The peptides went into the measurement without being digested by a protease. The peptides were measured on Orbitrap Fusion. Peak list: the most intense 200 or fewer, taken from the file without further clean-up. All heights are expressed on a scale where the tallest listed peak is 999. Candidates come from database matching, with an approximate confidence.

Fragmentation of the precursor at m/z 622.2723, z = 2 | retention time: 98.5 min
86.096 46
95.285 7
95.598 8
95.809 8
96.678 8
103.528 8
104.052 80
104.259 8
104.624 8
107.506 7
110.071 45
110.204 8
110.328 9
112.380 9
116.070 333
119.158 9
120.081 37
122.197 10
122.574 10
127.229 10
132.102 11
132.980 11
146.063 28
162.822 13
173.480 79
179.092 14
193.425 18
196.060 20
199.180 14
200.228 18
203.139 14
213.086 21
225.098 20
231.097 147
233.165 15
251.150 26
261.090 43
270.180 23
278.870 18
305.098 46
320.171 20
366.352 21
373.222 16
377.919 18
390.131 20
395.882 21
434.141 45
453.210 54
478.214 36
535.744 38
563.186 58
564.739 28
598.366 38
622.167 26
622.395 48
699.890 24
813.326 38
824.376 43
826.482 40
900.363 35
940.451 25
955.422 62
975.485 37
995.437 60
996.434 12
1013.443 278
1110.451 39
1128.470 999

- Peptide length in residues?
  10 residues long.

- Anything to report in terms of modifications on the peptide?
  Yes, the following: acetylation on the N-terminus.

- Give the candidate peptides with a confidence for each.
  1. [Acetyl]-MMEELHSLDP, 0.99

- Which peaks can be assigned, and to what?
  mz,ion
116.070,y1+ +P
231.097,y2+ +D
535.744,y9++
305.098,b2+ +[Acetyl]-MM
434.141,b3+ +E
563.186,b4+ +E
813.326,b6+ +LH
900.363,b7+ +S
1013.443,b8+ +L
1128.470,b9+ +D
564.739,b9++
213.086,y2-H2O+
995.437,b8-H2O+
1110.451,b9-H2O+
146.063,a1+
225.098,HS internal
251.150,LH internal
261.090,ME internal
390.131,MEE internal
453.210,HSLD internal
86.096,imm L/I
104.052,imm M
110.071,imm H
996.434,b8-H2O+ isotope